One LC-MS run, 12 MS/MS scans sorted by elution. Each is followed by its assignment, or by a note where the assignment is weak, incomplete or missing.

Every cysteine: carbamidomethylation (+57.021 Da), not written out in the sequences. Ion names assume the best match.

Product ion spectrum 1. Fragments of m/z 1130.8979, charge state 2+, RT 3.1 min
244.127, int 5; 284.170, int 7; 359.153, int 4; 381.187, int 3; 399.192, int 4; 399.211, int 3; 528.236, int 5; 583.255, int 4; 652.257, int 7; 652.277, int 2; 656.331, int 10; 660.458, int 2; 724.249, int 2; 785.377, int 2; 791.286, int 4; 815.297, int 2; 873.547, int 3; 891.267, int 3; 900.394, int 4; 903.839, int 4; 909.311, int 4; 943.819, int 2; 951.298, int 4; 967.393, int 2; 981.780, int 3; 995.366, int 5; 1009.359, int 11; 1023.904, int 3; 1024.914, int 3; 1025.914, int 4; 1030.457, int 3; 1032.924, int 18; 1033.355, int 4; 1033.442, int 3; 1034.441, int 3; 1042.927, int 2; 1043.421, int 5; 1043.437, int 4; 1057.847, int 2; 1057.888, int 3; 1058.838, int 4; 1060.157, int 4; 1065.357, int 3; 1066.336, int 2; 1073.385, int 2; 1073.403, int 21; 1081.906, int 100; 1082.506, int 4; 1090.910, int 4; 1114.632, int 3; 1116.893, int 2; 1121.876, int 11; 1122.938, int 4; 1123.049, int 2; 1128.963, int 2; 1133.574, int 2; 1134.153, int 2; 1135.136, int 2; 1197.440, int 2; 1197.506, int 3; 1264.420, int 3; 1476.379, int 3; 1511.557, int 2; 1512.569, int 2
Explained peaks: 284.170 [y2] | 399.192 [y3] | 528.236 [y4] | 656.331 [y5] | 785.377 [y6] | 900.394 [y7] | 1511.557 [y12] | 244.127 [b2] | 359.153 [b3] | 583.255 [b5] | 1065.357 [b9] | 1057.847 [b17(2+)] | 381.187 [y3-H2O] | 652.277 [b6-H3PO4] | 967.393 [b9-H3PO4] | 1081.906 [precursor-H3PO4(2+)] | 1121.876 [precursor-H2O(2+)] | 1512.569 [y12 iso1]
Rank 1: KDDSHS[Phospho]AEDS[Phospho]EDEKEDHK (tentative); or KDDS[Phospho]HSAEDS[Phospho]EDEKEDHK (tentative)
The doubt is over which residue is modified.
Neutral mass: 2259.781 Da

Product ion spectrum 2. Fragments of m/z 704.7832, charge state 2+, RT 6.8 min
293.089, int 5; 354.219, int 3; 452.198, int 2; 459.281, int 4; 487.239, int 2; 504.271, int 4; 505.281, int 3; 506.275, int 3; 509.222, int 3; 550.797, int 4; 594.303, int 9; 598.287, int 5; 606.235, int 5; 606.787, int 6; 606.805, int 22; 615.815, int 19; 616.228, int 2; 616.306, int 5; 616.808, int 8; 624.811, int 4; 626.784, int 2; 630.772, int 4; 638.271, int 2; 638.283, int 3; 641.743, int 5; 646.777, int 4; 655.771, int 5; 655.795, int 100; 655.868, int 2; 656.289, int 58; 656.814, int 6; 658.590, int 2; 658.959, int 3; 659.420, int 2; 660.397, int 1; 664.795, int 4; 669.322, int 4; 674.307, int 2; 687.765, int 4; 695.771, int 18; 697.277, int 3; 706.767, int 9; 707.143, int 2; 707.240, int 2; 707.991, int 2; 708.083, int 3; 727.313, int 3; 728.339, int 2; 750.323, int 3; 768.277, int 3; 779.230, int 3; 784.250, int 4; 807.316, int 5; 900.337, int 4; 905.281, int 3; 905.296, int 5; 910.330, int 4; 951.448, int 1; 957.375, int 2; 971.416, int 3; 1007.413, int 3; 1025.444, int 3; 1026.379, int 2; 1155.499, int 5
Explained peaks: 504.271 [y4] | 900.337 [y7] | 957.375 [y8] | 452.198 [b3] | 509.222 [b4] | 905.296 [b7] | 487.239 [y4-NH3] | 768.277 [y6-H2O] | 1026.379 [y9-H3PO4] | 354.219 [b3-H3PO4] | 606.235 [b5-NH3] | 807.316 [b7-H3PO4] | 1007.413 [b9-H3PO4] | 655.795 [precursor-H3PO4(2+)] | 695.771 [precursor-H2O(2+)]
Rank 1: KRS[Phospho]GNS[Phospho]DSIER (firm)
Calculated mass: 1407.5545 Da
Precursor error: -1.9 ppm
Neutral mass: 1407.552 Da

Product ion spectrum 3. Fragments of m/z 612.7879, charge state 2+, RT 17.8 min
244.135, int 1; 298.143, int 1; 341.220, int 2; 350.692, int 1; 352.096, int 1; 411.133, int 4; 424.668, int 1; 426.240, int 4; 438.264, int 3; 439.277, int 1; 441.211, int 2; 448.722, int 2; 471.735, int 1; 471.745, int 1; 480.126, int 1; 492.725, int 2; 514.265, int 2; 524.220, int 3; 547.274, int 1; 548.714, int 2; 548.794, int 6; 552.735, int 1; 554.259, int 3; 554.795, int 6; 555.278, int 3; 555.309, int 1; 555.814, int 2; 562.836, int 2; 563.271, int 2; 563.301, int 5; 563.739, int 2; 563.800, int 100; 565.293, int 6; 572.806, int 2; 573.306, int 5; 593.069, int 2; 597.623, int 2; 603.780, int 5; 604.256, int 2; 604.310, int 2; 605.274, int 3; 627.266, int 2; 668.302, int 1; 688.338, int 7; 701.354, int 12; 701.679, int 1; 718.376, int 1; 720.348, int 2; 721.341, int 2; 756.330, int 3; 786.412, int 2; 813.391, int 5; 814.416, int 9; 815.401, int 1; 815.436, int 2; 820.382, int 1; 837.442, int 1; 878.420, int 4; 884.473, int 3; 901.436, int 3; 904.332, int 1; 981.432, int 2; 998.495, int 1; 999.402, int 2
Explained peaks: 604.310 [y5] | 701.354 [y6] | 981.432 [y8] | 244.135 [b2] | 411.133 [b3] | 524.220 [b4] | 720.348 [b6] | 426.240 [b4-H3PO4] | 604.256 [b5-NH3] | 563.800 [precursor-H3PO4(2+)] | 603.780 [precursor-H2O(2+)]
Rank 1: RSS[Phospho]LPVSNER (fair); or RS[Phospho]SLPVSNER (speculative)
The doubt is over which residue is modified.
Neutral mass: 1223.561 Da

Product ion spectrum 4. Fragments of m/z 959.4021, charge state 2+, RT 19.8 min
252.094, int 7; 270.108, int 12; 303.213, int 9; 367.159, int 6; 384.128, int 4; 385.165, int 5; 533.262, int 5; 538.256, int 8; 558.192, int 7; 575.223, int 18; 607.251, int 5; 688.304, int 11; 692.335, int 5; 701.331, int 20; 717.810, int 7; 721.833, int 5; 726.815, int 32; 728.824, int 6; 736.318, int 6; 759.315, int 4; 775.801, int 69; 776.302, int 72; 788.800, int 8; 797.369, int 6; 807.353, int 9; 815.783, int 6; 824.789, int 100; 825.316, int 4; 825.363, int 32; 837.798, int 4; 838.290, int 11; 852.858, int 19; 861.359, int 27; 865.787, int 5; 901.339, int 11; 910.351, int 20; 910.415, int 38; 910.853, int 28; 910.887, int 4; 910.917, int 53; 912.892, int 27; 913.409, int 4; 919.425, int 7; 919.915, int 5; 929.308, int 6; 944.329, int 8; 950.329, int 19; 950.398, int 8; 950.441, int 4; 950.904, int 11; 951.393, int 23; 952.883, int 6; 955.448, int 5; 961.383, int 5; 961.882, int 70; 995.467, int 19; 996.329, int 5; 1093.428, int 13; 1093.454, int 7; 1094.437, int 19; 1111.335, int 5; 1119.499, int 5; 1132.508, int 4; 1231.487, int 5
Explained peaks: 701.331 [y6] | 1093.454 [y9] | 721.833 [y12(2+)] | 575.223 [b5] | 688.304 [b6] | 825.363 [b7] | 995.467 [y9-H3PO4] | 1132.508 [y10-H3PO4] | 558.192 [b5-NH3] | 807.353 [b7-H2O] | 1119.499 [b10-H3PO4] | 797.369 [a7] | 910.415 [precursor-H3PO4(2+)] | 950.398 [precursor-H2O(2+)] | 950.904 [precursor-NH3(2+)] | 910.917 [precursor-H3PO4(2+) iso1]
Rank 1: NSCNVLHPQS[Phospho]PNNSNR (good)
Calculated mass: 1916.7949 Da
Precursor error: -2.7 ppm
Neutral mass: 1916.790 Da

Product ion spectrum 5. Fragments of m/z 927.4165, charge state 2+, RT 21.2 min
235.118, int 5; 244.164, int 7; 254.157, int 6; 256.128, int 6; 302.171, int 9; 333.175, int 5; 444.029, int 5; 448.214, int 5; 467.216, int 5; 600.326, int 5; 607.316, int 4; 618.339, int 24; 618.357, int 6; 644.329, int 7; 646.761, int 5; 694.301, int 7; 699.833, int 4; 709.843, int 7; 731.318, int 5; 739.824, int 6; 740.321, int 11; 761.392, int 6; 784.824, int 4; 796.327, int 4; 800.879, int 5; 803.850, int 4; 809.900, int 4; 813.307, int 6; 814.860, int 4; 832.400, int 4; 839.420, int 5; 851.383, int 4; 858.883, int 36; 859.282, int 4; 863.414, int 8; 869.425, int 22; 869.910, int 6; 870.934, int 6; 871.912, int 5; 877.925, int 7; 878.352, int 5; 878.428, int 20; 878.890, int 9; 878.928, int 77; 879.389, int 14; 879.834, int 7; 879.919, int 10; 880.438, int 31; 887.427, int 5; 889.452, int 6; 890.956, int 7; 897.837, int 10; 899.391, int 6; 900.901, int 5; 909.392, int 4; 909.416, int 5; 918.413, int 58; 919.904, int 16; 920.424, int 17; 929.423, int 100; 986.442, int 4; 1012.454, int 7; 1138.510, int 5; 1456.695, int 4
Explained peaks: 618.339 [y6] | 731.318 [y15(2+)] | 858.883 [y18(2+)] | 235.118 [b2] | 607.316 [b6] | 1012.454 [b11] | 600.326 [y6-H2O] | 809.900 [y18-H3PO4(2+)] | 1138.510 [b13-H3PO4] | 878.428 [precursor-H3PO4(2+)] | 918.413 [precursor-H2O(2+)] | 256.128 [internal PAS] | 302.171 [internal SLT]
Rank 1: HPASLTSSGSSGS[Phospho]PSSSIK (fair); or HPASLTS[Phospho]SGSSGSPSSSIK (speculative); or HPASLTSS[Phospho]GSSGSPSSSIK (speculative)
The doubt is over which residue is modified.
Neutral mass: 1852.818 Da

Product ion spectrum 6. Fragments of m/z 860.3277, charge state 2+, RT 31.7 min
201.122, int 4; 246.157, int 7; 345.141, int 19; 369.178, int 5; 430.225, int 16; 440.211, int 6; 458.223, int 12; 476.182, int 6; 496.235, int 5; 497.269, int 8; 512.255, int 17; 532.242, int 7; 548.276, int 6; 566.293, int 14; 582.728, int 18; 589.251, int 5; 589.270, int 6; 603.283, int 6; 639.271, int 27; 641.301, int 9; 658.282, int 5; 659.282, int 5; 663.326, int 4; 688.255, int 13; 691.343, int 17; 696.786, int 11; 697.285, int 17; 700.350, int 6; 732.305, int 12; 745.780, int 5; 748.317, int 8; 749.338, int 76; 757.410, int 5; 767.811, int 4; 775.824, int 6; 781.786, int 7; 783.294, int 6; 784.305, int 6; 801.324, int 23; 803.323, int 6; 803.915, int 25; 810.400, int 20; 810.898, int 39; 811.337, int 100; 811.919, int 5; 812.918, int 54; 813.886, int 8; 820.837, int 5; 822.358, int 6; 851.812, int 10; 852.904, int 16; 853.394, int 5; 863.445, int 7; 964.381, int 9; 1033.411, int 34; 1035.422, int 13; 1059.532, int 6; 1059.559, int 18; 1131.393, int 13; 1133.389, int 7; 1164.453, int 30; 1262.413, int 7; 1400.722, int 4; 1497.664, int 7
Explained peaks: 246.157 [y2] | 512.255 [y4] | 641.301 [y5] | 801.324 [y6] | 964.381 [y7] | 1131.393 [y8] | 1262.413 [y9] | 688.255 [y10(2+)] | 745.780 [y11(2+)] | 345.141 [b4] | 458.223 [b5] | 589.270 [b6] | 784.305 [y6-NH3] | 1033.411 [y8-H3PO4] | 1164.453 [y9-H3PO4] | 582.728 [y9-H3PO4(2+)] | 639.271 [y10-H3PO4(2+)] | 696.786 [y11-H3PO4(2+)] | 732.305 [y12-H3PO4(2+)] | 775.824 [y13-H3PO4(2+)] | 440.211 [b5-H2O] | 658.282 [b7-H3PO4] | 811.337 [precursor-H3PO4(2+)] | 851.812 [precursor-NH3(2+)] | 697.285 [y11-H3PO4(2+) iso1]
Rank 1: ASADLMS[Phospho]YCEEHAR (firm)
Calculated mass: 1718.6430 Da
Precursor error: -1.2 ppm
Neutral mass: 1718.641 Da

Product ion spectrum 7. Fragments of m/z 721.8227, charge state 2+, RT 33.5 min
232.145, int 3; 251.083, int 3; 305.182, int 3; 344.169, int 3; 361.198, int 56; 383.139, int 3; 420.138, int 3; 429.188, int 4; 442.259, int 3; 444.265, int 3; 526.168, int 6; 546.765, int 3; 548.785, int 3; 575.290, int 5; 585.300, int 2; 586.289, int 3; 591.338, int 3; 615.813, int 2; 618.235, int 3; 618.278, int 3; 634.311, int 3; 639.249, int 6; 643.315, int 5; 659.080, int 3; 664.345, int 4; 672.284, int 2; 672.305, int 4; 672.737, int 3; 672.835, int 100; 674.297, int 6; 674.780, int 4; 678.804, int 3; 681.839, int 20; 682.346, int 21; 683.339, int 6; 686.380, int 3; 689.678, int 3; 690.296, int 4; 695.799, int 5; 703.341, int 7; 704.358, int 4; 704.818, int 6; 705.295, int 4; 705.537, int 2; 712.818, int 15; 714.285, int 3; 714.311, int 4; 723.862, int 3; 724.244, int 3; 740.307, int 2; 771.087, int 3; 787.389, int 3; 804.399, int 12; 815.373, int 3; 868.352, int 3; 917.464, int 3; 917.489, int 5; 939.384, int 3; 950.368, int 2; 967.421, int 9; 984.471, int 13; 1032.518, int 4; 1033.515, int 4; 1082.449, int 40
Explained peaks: 361.198 [y2] | 575.290 [y4] | 703.341 [y5] | 804.399 [y6] | 917.489 [y7] | 1032.518 [y8] | 526.168 [b4] | 639.249 [b5] | 740.307 [b6] | 868.352 [b7] | 967.421 [b8] | 1082.449 [b9] | 344.169 [y2-NH3] | 984.471 [b9-H3PO4] | 383.139 [a3] | 672.835 [precursor-H3PO4(2+)] | 712.818 [precursor-H2O(2+)] | 1033.515 [y8 iso1]
Rank 1: SRS[Phospho]DITQVDWR (tentative); or S[Phospho]RSDITQVDWR (tentative)
The doubt is over which residue is modified.
Neutral mass: 1441.631 Da

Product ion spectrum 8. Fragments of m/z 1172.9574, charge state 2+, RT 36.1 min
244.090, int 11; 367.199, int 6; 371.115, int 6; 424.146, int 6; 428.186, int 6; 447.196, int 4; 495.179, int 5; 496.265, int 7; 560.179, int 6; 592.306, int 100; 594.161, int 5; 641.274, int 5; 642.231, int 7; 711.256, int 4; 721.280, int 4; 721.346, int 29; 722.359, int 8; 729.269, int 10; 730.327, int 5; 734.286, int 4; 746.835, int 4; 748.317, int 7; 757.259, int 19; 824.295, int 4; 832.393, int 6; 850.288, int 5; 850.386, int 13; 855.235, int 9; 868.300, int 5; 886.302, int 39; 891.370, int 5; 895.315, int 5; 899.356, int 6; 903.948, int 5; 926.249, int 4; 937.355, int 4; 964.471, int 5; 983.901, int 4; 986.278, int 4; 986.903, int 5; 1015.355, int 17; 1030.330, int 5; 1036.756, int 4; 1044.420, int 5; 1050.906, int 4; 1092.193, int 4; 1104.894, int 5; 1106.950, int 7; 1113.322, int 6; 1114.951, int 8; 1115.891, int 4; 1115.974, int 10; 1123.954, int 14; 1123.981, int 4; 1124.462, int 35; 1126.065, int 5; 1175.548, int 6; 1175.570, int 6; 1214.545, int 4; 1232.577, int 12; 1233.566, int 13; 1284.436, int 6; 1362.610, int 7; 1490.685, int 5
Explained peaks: 367.199 [y3] | 592.306 [y6] | 721.346 [y7] | 850.386 [y8] | 1175.548 [y11] | 1232.577 [y12] | 1050.906 [y20(2+)] | 560.179 [b5] | 855.235 [b8] | 1113.322 [b10] | 832.393 [y8-H2O] | 1214.545 [y12-H2O] | 757.259 [b8-H3PO4] | 886.302 [b9-H3PO4] | 1015.355 [b10-H3PO4] | 1284.436 [b13-H3PO4] | 1123.954 [precursor-H3PO4(2+)] | 1124.462 [precursor-H3PO4(2+) iso1]
Rank 1: DEEGES[Phospho]GAEEGPDLEEPGAGYK (firm)
Calculated mass: 2343.8904 Da
Precursor error: +4.2 ppm
Neutral mass: 2343.900 Da

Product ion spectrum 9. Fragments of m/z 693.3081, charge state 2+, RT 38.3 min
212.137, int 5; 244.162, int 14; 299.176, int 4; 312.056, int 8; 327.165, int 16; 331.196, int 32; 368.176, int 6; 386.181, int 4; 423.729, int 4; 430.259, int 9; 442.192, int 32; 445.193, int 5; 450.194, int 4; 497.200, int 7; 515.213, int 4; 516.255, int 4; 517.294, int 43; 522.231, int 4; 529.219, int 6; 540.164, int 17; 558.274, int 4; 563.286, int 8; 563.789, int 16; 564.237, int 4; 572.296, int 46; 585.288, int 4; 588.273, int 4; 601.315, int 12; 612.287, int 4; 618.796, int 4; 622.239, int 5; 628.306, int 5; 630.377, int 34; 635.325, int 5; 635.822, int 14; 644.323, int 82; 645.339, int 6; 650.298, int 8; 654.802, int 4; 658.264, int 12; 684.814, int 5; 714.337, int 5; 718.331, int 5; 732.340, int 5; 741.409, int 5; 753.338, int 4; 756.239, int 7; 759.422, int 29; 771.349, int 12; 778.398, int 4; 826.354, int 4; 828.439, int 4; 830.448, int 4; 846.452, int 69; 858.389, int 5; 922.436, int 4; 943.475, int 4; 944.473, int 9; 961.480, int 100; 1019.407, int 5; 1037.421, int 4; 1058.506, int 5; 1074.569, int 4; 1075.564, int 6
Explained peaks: 244.162 [y2] | 331.196 [y3] | 430.259 [y4] | 517.294 [y5] | 630.377 [y6] | 759.422 [y7] | 846.452 [y8] | 423.729 [y8(2+)] | 961.480 [y9] | 1074.569 [y10] | 312.056 [b3] | 540.164 [b5] | 756.239 [b7] | 741.409 [y7-H2O] | 828.439 [y8-H2O] | 943.475 [y9-H2O] | 572.296 [y11-H3PO4(2+)] | 612.287 [y11-H2O(2+)] | 327.165 [b4-H3PO4] | 442.192 [b5-H3PO4] | 529.219 [b6-H3PO4] | 658.264 [b7-H3PO4] | 771.349 [b8-H3PO4] | 858.389 [b9-H3PO4] | 1037.421 [b10-H2O] | 644.323 [precursor-H3PO4(2+)] | 445.193 [internal LDSE]
Rank 1: SGS[Phospho]LDSELSVSPK (good); or S[Phospho]GSLDSELSVSPK (speculative)
The doubt is over which residue is modified.
Calculated mass: 1384.6123 Da
Precursor error: -7.7 ppm
Neutral mass: 1384.602 Da

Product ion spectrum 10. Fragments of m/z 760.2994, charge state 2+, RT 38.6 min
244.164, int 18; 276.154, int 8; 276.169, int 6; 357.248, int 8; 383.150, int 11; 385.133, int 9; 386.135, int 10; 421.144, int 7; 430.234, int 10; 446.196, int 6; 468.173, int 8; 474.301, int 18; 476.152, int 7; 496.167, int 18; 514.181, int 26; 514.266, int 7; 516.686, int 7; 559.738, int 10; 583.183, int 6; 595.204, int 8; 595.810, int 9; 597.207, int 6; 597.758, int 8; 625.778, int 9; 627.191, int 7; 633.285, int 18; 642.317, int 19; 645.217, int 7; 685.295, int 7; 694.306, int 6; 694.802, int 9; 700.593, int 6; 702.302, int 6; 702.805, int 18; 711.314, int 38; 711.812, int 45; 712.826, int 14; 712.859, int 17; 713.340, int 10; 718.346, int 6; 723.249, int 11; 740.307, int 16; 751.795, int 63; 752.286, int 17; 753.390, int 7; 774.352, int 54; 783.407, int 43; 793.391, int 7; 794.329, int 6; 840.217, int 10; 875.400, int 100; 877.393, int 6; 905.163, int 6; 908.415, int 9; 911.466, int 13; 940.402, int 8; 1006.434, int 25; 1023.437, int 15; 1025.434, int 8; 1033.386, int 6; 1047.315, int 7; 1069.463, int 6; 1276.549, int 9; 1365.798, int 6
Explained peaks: 276.169 [y2] | 474.301 [y4] | 774.352 [y6] | 875.400 [y7] | 1006.434 [y8] | 385.133 [b4] | 514.181 [b5] | 645.217 [b6] | 559.738 [y9-NH3(2+)] | 496.167 [b5-H2O] | 711.314 [precursor-H3PO4(2+)] | 751.795 [precursor-NH3(2+)] | 711.812 [precursor-H3PO4(2+) iso1]
Rank 1: [Gln->pyro-Glu]-QADSEMTGY[Phospho]VVTR (firm)
Calculated mass: 1518.6062 Da
Precursor error: -14.4 ppm
Neutral mass: 1518.584 Da

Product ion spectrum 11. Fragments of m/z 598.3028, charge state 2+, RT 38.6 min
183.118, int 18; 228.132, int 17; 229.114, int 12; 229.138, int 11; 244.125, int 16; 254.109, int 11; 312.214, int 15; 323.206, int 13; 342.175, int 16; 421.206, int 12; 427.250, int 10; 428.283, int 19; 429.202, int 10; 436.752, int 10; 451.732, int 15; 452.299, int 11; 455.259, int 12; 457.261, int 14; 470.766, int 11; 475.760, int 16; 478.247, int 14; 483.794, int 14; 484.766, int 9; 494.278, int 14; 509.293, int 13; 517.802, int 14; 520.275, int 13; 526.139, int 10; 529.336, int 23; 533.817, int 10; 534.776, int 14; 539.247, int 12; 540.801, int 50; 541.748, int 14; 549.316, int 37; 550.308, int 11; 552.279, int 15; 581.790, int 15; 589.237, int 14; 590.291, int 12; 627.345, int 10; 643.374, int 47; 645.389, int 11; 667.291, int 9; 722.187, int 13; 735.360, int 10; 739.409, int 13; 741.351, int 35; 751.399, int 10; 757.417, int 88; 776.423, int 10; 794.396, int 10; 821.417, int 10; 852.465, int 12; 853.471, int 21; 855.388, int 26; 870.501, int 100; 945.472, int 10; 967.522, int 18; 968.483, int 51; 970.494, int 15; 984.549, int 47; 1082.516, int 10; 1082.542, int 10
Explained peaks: 741.351 [y6] | 855.388 [y7] | 968.483 [y8] | 1082.516 [y9] | 228.132 [b2] | 455.259 [b4] | 428.283 [y4-H3PO4] | 529.336 [y5-H3PO4] | 643.374 [y6-H3PO4] | 757.417 [y7-H3PO4] | 870.501 [y8-H3PO4] | 984.549 [y9-H3PO4] | 323.206 [b3-H2O] | 552.279 [b5-NH3] | 751.399 [b7-H2O] | 549.316 [precursor-H3PO4(2+)] | 342.175 [internal NLN]
Rank 1: LNLNNTVLS[Phospho]K (firm)
Calculated mass: 1194.6010 Da
Precursor error: -8.3 ppm
Neutral mass: 1194.591 Da

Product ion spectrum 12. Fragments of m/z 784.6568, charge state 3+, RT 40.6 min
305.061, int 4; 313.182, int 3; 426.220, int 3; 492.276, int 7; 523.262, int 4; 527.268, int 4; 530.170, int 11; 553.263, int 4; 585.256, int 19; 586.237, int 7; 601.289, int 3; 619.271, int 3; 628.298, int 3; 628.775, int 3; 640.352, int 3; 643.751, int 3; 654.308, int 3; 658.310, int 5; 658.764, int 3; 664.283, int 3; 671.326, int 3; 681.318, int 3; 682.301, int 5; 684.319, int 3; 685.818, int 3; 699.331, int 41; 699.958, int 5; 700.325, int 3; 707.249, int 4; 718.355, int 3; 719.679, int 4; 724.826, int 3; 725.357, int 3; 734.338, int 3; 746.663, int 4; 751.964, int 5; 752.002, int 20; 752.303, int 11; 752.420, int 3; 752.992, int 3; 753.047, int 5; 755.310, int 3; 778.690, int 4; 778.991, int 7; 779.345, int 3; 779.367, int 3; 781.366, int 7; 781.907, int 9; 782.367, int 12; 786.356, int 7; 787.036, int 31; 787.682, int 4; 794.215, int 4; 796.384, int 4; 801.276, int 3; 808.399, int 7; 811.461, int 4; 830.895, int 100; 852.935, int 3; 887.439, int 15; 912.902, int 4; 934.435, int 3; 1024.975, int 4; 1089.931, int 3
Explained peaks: 426.220 [y4] | 527.268 [y5] | 640.352 [y6] | 305.061 [b2] | 530.170 [b4] | 794.215 [b6] | 707.249 [b12(2+)] | 752.002 [precursor-H3PO4(3+)] | 778.991 [precursor-NH3(3+)]
Rank 1: HS[Phospho]PQPS[Phospho]PSSSFNEGLLTGGHR (tentative); or HS[Phospho]PQPSPSSS[Phospho]FNEGLLTGGHR (speculative); or HS[Phospho]PQPSPSS[Phospho]SFNEGLLTGGHR (speculative); or HS[Phospho]PQPSPS[Phospho]SSFNEGLLTGGHR (speculative)
The doubt is over which residue is modified.
Neutral mass: 2350.949 Da

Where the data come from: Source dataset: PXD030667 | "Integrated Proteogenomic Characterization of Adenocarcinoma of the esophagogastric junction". Species of origin: Homo sapiens. Enzyme: trypsin. The experiment used autoflex as its mass spectrometer.